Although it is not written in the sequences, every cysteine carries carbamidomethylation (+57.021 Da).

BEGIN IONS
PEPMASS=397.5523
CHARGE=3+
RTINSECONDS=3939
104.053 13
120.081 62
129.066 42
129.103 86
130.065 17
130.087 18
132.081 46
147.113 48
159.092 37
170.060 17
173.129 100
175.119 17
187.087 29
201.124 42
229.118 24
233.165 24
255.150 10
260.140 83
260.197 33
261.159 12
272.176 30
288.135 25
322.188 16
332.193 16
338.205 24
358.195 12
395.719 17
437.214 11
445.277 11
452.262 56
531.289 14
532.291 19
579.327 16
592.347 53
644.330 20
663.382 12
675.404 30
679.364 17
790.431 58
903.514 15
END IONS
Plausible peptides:
  TWLDSAKEIK (99%)
PTMs: none; Elemental formula: C54H87N13O17; Precursor mass error: +0.7 ppm; Bonds covered: 5 of 9; Species: Homo sapiens; Measured neutral mass: 1189.635 Da
Peak annotations:
| m/z | ion |
|---|---|
| 129.103 | y1-H2O |
| 260.140 | a2 |
| 790.431 | y7 |
| 452.262 | y8^2 |
| 147.113 | y1 |
| 159.092 | Imm-W |
| 260.197 | y2 |
| 675.404 | y6 |
| 288.135 | b2 |
| 338.205 | y6^2 |
| 130.087 | y1-NH3 |
| 395.719 | y7^2 |
| 903.514 | y8 |

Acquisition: Sample species: Homo sapiens. Sample details: strain: K562; material: nuclear fraction; extract: total protein; method: nanoLC-MS/MS Q Exactive Plus, data-dependent. Cleavage enzyme: trypsin. The method of fragmentation was HCD.